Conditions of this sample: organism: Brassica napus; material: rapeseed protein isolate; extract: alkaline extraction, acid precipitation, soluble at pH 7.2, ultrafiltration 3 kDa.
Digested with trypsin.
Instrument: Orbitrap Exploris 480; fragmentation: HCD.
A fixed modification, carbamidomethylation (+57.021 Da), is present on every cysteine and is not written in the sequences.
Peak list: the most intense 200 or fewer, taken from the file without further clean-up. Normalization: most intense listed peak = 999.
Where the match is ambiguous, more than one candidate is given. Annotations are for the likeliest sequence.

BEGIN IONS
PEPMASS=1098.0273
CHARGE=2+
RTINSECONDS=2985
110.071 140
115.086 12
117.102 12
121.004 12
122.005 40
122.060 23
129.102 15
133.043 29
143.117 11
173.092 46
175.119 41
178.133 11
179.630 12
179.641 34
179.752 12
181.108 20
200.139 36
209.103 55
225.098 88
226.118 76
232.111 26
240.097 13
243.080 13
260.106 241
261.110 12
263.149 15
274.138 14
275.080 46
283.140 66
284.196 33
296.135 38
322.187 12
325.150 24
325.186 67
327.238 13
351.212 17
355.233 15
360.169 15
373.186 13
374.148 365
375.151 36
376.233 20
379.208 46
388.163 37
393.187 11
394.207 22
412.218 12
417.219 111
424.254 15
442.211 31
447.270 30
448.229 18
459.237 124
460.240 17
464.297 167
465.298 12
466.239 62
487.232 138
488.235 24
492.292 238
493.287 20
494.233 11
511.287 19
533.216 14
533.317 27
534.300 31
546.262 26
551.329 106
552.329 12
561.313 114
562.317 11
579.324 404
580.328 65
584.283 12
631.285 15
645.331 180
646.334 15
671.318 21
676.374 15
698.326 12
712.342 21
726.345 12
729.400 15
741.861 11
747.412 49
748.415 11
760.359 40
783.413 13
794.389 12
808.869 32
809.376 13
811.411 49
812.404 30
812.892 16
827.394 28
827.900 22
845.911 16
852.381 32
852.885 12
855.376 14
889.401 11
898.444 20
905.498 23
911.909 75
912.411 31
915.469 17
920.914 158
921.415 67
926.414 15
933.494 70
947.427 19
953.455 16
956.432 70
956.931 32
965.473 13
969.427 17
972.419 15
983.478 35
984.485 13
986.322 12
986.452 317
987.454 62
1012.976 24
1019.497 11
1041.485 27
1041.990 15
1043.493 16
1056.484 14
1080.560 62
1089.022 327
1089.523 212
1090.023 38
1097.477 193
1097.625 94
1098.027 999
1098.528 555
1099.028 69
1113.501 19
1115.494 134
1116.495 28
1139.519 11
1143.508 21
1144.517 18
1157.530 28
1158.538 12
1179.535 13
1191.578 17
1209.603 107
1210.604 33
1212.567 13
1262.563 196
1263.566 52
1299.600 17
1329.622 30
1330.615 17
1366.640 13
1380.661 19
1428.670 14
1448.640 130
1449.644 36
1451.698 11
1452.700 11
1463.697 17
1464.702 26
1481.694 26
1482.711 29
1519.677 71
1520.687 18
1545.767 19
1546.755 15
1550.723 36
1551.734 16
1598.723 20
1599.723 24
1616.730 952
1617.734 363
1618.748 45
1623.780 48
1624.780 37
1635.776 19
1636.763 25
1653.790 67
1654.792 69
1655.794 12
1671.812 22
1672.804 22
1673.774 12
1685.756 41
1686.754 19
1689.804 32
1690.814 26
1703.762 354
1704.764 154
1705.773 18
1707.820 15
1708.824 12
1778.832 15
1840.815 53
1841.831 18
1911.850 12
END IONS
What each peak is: 175.119 y1, 417.219 y4, 546.262 y5, 645.331 y6, 760.359 y7, 889.401 y8, 986.452 y9, 1115.494 y10, 1262.563 y11, 1448.640 y12, 1519.677 y13, 1616.730 y14, 808.869 y14++, 1703.762 y15, 852.381 y15++, 1840.815 y16, 920.914 y16++, 1911.850 y17, 956.432 y17++, 1012.976 y18++, 1041.485 y19++, 284.196 b3, 355.233 b4, 492.292 b5, 579.324 b6, 676.374 b7, 747.412 b8, 933.494 b9, 1080.560 b10, 1209.603 b11, 1550.723 b14, 1778.832 b16, 969.427 y9-NH3, 1598.723 y14-H2O, 1685.756 y15-H2O, 911.909 y16-H2O++, 947.427 y17-H2O++, 561.313 b6-H2O, 729.400 b8-H2O, 143.117 a2, 327.238 a4, 464.297 a5, 551.329 a6, 905.498 a9, 1089.022 prec-H2O++, 1098.027 prec++, 181.108 internal AH-CO, 209.103 internal AH, 225.098 internal HS, 296.135 internal AHS, 322.187 internal IAH, 379.208 internal GIAH, 393.187 internal AHSP, 442.211 internal SPAW, 631.285 internal PAWFE, 110.071 immonium H, 465.298 a5 13C, 552.329 a6 13C, 562.317 b6-H2O 13C, 580.328 b6 13C, 646.334 y6 13C, 748.415 b8 13C, 809.376 y14++ 13C, 852.885 y15++ 13C, 912.411 y16-H2O++ 13C, 921.415 y16++ 13C, 956.931 y17++ 13C, 987.454 y9 13C, 1041.990 y19++ 13C, 1089.523 prec-H2O++ 13C, 1090.023 prec-H2O++ 13C2, 1098.528 prec++ 13C, 1099.028 prec++ 13C2, 1116.495 y10 13C, 1210.604 b11 13C, 1263.566 y11 13C, 1449.644 y12 13C, 1520.687 y13 13C, 1551.734 b14 13C, 1599.723 y14-H2O 13C, 1617.734 y14 13C, 1618.748 y14 13C2, 1686.754 y15-H2O 13C, 1704.764 y15 13C, 1705.773 y15 13C2, 1841.831 y16 13C
Peptide matches:
  IGIAHSPAWFEPEDVEGGQR - 99%
Theoretical neutral mass: 2194.0443 Da
Error: -2.0 ppm
Share of listed intensity explained: 70%
Stretches of unproven order: G17-Q19